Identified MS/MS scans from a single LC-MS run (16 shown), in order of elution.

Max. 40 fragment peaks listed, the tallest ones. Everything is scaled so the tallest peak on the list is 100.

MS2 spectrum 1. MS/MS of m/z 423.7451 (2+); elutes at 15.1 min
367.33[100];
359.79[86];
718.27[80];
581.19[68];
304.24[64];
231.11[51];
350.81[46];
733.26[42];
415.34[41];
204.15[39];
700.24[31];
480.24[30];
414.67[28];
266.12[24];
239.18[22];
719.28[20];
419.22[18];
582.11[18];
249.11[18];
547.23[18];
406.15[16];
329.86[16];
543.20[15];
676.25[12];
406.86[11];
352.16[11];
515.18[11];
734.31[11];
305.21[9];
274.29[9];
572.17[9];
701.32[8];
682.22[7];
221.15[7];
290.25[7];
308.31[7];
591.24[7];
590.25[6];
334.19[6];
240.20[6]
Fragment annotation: 204.15 y2, 581.19 y5, 718.27 y6, 359.79 y6^2, 266.12 b2, 700.24 b6, 249.11 b2-17, 682.22 b6-18, 350.81 b6^2 or y6-18^2, 367.33 y3 or b3, 480.24 y4 or b4, 414.67 precursor-18^2, 582.11 y5 13C, 701.32 b6 13C, 719.28 y6 13C
Assignment: KHTLYGK
Confidence in the match: 0.99
Error: -0.3 ppm; Protein match: Small ribosomal subunit protein uS17 (rpsQ, P12874); Measured neutral mass: 845.476 Da

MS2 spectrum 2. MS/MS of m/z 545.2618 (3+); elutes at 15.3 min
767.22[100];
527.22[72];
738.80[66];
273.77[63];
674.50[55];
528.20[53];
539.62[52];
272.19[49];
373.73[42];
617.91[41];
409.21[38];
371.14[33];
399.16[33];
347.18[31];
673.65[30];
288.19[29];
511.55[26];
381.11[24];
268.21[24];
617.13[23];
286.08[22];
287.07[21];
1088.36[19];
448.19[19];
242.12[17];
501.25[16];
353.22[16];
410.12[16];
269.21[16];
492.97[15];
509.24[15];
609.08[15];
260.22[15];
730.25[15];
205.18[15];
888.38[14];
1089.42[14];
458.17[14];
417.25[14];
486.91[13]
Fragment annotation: 272.19 y2, 409.21 y3, 205.18 y3^2, 273.77 y4^2, 373.73 y6^2, 617.13 y10^2, 738.80 y12^2, 767.22 y13^2, 288.19 b3, 888.38 b8, 1088.36 b10, 730.25 b13^2, 260.22 a3, 673.65 y11^2 or b12-17^2, 539.62 precursor-18^3, 1089.42 b10 13C
Assignment: TGEISREDAEHHPR
Confidence in the match: 0.99
Error: +1.9 ppm; Protein match: Protein phosphatase PrpC (prpC, O34779); Measured neutral mass: 1632.764 Da

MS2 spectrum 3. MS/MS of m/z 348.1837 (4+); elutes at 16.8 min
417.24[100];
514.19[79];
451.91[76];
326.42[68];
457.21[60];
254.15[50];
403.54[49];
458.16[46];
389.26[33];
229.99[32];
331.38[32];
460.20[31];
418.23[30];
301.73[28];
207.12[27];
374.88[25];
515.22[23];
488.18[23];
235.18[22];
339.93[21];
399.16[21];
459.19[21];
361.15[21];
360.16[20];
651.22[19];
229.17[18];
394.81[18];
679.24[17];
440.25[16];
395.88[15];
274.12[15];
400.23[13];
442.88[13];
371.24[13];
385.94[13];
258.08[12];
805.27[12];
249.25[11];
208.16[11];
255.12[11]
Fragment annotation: 360.16 y3, 457.21 y4, 229.17 y4^2, 514.19 y5, 651.22 y6, 326.42 y6^2, 374.88 y7^2, 805.27 y8, 403.54 y8^2, 451.91 y9^2, 301.73 y9^3, 254.15 b2, 417.24 b3, 488.18 b4, 399.16 b3-18, 361.15 b7-18^2, 389.26 a3, 418.23 b3 13C, 515.22 y5 13C
Assignment: RPYAPGPHGPGQR
Confidence in the match: 0.99
Error: -0.3 ppm; Protein match: Small ribosomal subunit protein uS4 (rpsD, P21466); Measured neutral mass: 1388.706 Da

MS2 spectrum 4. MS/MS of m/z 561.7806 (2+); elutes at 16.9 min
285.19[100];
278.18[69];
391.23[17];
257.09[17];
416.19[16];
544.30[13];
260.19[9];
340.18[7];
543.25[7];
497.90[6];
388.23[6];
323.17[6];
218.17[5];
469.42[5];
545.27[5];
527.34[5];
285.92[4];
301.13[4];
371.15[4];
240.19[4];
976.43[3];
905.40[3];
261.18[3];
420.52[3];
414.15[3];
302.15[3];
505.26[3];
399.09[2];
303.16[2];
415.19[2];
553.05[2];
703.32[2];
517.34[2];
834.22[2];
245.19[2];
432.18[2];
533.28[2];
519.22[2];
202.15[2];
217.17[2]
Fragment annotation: 218.17 y2, 703.32 y7, 469.42 y9^2, 497.90 y10^2, 519.22 b6, 260.19 b6^2, 905.40 b10
Assignment: GAGPHVDEAAAK
Confidence in the match: 0.90
Error: +0.1 ppm; Protein match: Ribonuclease HIII (rnhC, P94541); Measured neutral mass: 1121.547 Da

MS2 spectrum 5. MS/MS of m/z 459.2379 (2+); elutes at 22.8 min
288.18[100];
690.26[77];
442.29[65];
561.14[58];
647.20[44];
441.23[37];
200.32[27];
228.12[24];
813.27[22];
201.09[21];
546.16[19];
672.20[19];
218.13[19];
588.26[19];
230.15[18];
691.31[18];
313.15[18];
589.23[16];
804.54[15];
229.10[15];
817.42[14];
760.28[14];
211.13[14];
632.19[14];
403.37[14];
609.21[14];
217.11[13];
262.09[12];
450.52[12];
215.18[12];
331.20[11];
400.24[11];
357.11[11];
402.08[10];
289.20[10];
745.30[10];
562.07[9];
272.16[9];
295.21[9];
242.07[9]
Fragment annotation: 288.18 y2, 403.37 y3, 561.14 y5, 690.26 y6, 228.12 b2, 357.11 b3, 211.13 b2-17, 450.52 precursor-18^2, 562.07 y5 13C, 691.31 y6 13C
Assignment: NLEGTDIR
Confidence in the match: 0.99
Error: -0.2 ppm; Protein match: DNA topoisomerase 4 subunit B (parE, Q59192); Measured neutral mass: 916.461 Da

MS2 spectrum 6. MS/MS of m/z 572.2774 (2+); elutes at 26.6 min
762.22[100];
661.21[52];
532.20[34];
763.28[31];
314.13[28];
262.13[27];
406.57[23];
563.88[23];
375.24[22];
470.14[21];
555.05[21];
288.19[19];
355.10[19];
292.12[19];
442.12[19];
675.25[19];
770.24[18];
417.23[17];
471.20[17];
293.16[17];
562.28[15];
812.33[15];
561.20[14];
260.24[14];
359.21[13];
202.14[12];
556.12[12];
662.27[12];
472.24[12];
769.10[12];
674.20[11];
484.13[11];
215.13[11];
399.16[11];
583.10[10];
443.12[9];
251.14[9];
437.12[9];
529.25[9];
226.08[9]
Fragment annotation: 262.13 y2, 375.24 y3, 561.20 y5, 674.20 y6, 202.14 b3, 470.14 b5, 583.10 b6
Assignment: GGSMHIADLDK
Confidence in the match: 0.99
Error: +1.1 ppm; Protein match: Acetoin:2,6-dichlorophenolindophenol oxidoreductase subunit alpha (acoA, O31404); Measured neutral mass: 1142.540 Da

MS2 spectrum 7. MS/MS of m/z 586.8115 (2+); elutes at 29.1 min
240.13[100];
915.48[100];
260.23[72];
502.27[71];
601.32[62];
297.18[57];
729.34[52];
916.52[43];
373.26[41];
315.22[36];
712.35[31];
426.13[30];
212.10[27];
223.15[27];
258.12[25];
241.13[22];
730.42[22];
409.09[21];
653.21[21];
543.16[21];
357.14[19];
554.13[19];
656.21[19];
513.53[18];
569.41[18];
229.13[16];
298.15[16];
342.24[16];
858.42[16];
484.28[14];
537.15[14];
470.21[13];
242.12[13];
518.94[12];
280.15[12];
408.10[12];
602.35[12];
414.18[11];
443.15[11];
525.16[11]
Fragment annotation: 260.23 y2, 373.26 y3, 502.27 y4, 601.32 y5, 729.34 y6, 858.42 y7, 915.48 y8, 258.12 b2, 315.22 b3, 484.28 y4-18, 240.13 b2-18, 297.18 b3-18, 426.13 b4-18, 554.13 b5-18, 653.21 b6-18, 602.35 y5 13C, 730.42 y6 13C, 916.52 y8 13C
Assignment: EQGEQVEIIK
Confidence in the match: 0.99
Error: -0.0 ppm; Protein match: ATP phosphoribosyltransferase (hisG, O34520); Measured neutral mass: 1171.608 Da

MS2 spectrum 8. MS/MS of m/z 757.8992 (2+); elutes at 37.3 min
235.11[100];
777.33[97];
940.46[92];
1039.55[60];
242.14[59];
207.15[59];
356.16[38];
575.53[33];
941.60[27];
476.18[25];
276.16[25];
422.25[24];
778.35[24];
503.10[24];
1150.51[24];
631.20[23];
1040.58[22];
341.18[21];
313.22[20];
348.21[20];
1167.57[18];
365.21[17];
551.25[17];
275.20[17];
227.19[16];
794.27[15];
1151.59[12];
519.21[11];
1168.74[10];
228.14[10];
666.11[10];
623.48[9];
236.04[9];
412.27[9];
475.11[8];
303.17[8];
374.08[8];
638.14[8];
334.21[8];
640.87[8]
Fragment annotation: 275.20 y2, 422.25 y3, 551.25 y4, 777.33 y6, 940.46 y7, 1039.55 y8, 1167.57 y9, 640.87 y10^2, 235.11 b2, 348.21 b3, 476.18 b4, 1150.51 y9-17, 207.15 a2, 575.53 y9-18^2 or b5, 778.35 y6 13C, 941.60 y7 13C, 1040.58 y8 13C, 1151.59 y9-17 13C, 1168.74 y9 13C
Assignment: YALQVYPEEFKK
Confidence in the match: 0.99
Error: +1.4 ppm; Protein match: Uncharacterized lipoprotein YcdA (ycdA, O34538); Measured neutral mass: 1513.784 Da

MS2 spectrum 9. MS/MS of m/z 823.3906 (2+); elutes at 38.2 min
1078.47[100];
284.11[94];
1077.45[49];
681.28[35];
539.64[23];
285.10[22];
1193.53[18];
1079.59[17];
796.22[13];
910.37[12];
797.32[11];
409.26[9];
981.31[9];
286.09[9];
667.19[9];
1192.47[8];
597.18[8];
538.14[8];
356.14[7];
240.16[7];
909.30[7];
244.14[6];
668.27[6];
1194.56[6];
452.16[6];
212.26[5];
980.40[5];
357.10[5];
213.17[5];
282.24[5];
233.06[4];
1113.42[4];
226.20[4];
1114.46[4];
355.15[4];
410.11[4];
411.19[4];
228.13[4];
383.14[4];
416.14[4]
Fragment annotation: 409.26 y3, 538.14 y4, 667.19 y5, 796.22 y6, 909.30 y7, 980.40 y8, 1077.45 y9, 539.64 y9^2, 1192.47 y10, 681.28 y12^2, 286.09 b3, 383.14 b4, 355.15 a4
Assignment: EGVPADPALEEESFR
Confidence in the match: 0.99
Error: +2.1 ppm; Protein match: Uncharacterized oxidoreductase YkpB (ykpB, O31717); Measured neutral mass: 1644.767 Da

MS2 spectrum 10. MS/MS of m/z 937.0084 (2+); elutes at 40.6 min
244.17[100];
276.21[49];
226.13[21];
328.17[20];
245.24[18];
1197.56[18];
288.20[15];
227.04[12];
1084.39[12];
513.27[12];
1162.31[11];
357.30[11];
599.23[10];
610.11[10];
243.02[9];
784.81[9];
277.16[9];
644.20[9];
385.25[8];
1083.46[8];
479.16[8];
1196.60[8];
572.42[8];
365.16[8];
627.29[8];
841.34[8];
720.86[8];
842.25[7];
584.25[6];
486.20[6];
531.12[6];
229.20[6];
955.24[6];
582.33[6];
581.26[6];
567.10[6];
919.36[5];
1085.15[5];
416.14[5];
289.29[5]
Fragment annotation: 244.17 y2, 357.30 y3, 486.20 y4, 599.23 y5, 784.81 y15^2, 531.12 b5, 226.13 y2-18, 582.33 y5-17, 1196.60 y12-17, 288.20 b3-18, 416.14 b4-18, 513.27 b5-18
Assignment: ASFKPETGQASGILEIPK
Confidence in the match: 0.90
Error: +1.6 ppm; Protein match: Sortase D (srtD, P54603); Measured neutral mass: 1872.002 Da

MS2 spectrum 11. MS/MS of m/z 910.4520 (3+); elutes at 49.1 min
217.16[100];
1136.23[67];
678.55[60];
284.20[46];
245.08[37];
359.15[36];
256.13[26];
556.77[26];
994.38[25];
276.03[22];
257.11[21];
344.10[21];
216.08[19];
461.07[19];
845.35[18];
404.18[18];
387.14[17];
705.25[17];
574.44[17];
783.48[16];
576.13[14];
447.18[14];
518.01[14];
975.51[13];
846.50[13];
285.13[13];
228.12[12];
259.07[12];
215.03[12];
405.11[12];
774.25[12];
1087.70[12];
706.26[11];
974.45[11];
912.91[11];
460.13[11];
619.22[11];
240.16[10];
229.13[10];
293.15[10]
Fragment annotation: 404.18 y3, 461.07 y4, 574.44 y5, 774.25 y7, 845.35 y8, 974.45 y9, 678.55 y12^2, 783.48 y14^2, 912.91 y16^2, 994.38 y17^2, 245.08 b2, 359.15 b3, 460.13 b4, 387.14 y3-17, 217.16 a2, 846.50 y8 13C
Assignment: MINTPWYEEPIPFHEAAEIGTRK
Confidence in the match: 0.99
Error: +0.8 ppm; Protein match: Stage IV sporulation protein A (spoIVA, P35149); Measured neutral mass: 2728.334 Da

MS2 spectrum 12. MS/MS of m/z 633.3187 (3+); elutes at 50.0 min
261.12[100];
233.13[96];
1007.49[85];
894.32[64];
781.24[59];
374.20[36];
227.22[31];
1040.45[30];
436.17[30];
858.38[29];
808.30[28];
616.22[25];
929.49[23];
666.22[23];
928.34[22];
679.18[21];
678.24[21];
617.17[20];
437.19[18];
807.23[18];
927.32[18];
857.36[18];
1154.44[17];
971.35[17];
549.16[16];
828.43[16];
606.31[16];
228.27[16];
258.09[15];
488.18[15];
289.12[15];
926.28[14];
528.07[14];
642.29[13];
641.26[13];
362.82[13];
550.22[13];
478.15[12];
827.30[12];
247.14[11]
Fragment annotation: 289.12 y2, 436.17 y3, 549.16 y4, 678.24 y5, 807.23 y6, 528.07 b5, 641.26 b6, 857.36 b8, 928.34 b9, 666.22 b12-18^2
Assignment: RNLGSLTDAYEEIFNR
Confidence in the match: 0.90
Error: +0.7 ppm; Protein match: Phosphoribosylaminoimidazole-succinocarboxamide synthase (purC, P12046); Measured neutral mass: 1896.934 Da

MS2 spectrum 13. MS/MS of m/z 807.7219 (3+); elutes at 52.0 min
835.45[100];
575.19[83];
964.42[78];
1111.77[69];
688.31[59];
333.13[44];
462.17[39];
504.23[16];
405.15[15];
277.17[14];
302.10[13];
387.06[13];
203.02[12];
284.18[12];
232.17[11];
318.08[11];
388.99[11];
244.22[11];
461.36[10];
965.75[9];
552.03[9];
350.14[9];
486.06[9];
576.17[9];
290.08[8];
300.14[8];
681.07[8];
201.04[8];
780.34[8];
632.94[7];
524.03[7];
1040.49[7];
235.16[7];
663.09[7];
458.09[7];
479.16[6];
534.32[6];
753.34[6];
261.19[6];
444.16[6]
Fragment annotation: 388.99 y3, 753.34 y6, 201.04 b2, 387.06 b4, 458.09 b5, 575.19 b11^2, 964.42 y8-17, 302.10 a3
Assignment: AEEGALEFSVDYEDIHLNIEK
Confidence in the match: 0.90
Error: +2.3 ppm; Protein match: Argininosuccinate lyase (argH, O34858); Measured neutral mass: 2420.144 Da

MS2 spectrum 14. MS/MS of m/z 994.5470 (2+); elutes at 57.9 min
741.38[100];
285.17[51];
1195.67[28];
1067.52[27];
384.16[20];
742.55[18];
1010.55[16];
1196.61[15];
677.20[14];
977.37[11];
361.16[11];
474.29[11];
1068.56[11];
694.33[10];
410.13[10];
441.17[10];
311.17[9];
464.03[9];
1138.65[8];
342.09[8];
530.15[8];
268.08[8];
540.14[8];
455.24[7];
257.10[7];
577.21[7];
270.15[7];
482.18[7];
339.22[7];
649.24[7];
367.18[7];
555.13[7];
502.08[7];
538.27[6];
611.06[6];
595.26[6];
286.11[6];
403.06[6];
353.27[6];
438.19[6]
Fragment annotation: 361.16 y3, 474.29 y4, 741.38 y7, 1010.55 y10, 1067.52 y11, 1138.65 y12, 1195.67 y13, 285.17 b3, 384.16 b4, 694.33 b6, 268.08 b3-17, 367.18 b4-17, 530.15 b5-17, 677.20 b6-17, 257.10 a3, 742.55 y7 13C, 1068.56 y11 13C, 1196.61 y13 13C
Assignment: NGIVYFVGAGPGDPGLLTIK
Confidence in the match: 0.99
Error: +0.8 ppm; Protein match: Uroporphyrinogen-III C-methyltransferase (nasF, P42437); Measured neutral mass: 1987.079 Da

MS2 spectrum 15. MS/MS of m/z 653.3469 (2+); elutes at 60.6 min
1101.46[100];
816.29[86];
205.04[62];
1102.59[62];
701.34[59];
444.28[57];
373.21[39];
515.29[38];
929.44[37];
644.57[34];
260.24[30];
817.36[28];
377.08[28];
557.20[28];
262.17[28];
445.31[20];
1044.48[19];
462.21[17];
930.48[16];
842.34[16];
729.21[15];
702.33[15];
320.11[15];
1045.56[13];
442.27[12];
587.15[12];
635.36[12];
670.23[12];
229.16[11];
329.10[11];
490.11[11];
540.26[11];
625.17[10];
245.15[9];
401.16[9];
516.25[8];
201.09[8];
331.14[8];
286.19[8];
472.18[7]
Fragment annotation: 260.24 y2, 373.21 y3, 444.28 y4, 515.29 y5, 701.34 y6, 816.29 y7, 929.44 y8, 1044.48 y9, 1101.46 y10, 205.04 b2, 262.17 b3, 377.08 b4, 490.11 b5, 472.18 b5-18, 587.15 b6-18, 462.21 a5, 644.57 precursor-18^2, 445.31 y4 13C, 516.25 y5 13C, 702.33 y6 13C, 817.36 y7 13C, 930.48 y8 13C, 1045.56 y9 13C, 1102.59 y10 13C
Assignment: GFGDLDWAALIK
Confidence in the match: 0.99
Error: +2.1 ppm; Protein match: Uncharacterized oxidoreductase YfjR (yfjR, O34969); Measured neutral mass: 1304.679 Da

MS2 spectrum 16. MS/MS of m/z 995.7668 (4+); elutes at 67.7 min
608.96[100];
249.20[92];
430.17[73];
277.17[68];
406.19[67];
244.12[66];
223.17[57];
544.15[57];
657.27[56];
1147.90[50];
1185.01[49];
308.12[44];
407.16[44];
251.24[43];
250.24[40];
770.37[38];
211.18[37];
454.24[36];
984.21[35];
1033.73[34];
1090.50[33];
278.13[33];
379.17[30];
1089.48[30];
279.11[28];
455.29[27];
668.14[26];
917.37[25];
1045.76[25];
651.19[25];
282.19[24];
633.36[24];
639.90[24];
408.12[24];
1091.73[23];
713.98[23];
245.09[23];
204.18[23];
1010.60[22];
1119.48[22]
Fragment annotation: 204.18 y2, 430.17 y4, 544.15 y5, 657.27 y6, 770.37 y7, 917.37 y8, 1119.48 y10, 608.96 y11^2, 713.98 y13^2, 308.12 b3, 668.14 b6, 1045.76 b19^2, 1185.01 b21^2, 651.19 b6-17, 223.17 a2
Assignment: SYGVNFPVVLDTDRQVLDAYDVSPLPTTFLINPEGK
Confidence in the match: 0.90
Error: +3.2 ppm; Protein match: Thiol-disulfide oxidoreductase ResA (resA, P35160); Measured neutral mass: 3979.038 Da

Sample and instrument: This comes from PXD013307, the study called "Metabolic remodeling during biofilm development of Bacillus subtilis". Species: Bacillus subtilis subsp. subtilis NCIB 3610 = ATCC 6051 = DSM 10. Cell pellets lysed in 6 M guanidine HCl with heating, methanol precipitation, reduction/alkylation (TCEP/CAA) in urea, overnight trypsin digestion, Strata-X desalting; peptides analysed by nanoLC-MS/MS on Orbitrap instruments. Sample conditions: strain: NCIB 3610; material: pellicle biofilm cells; time: 32 h. Proteins were subjected to digestion with trypsin. Acquired with HCD fragmentation. Fragment tolerance: 0.5 m/z.